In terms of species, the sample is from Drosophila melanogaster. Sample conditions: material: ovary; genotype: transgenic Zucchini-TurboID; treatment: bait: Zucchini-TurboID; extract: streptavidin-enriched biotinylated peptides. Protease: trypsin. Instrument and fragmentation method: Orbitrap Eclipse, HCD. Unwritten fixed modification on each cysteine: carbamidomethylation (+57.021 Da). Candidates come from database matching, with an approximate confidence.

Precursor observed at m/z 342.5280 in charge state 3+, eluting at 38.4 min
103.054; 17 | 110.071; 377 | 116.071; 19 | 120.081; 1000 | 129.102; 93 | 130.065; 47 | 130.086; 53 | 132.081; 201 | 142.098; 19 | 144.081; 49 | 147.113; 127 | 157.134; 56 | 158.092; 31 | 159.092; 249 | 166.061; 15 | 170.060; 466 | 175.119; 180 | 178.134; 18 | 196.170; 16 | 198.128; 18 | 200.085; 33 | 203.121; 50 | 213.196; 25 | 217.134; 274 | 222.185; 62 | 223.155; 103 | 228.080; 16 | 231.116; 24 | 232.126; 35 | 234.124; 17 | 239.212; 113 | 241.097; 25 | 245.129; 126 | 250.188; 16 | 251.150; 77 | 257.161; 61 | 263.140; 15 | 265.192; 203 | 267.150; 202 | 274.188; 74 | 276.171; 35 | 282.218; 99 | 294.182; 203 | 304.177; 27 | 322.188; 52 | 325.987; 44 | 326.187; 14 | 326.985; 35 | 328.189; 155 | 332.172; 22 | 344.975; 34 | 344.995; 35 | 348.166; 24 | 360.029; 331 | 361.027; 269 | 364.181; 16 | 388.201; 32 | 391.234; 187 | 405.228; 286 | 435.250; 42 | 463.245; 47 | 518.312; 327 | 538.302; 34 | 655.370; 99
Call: WALHIMVR (prob. 99%)
Elemental formula: C48H76N14O9S | Precursor error: -1.8 ppm | Share of listed intensity explained: 27%
Annotation:
- 110.071: immonium H
- 158.092: y1-NH3
- 159.092: immonium W
- 175.119: y1
- 257.161: y2-NH3
- 274.188: y2
- 322.188: int(ALH)
- 328.189: y5^2
- 388.201: y3-NH3
- 405.228: y3
- 518.312: y4
- 655.370: y5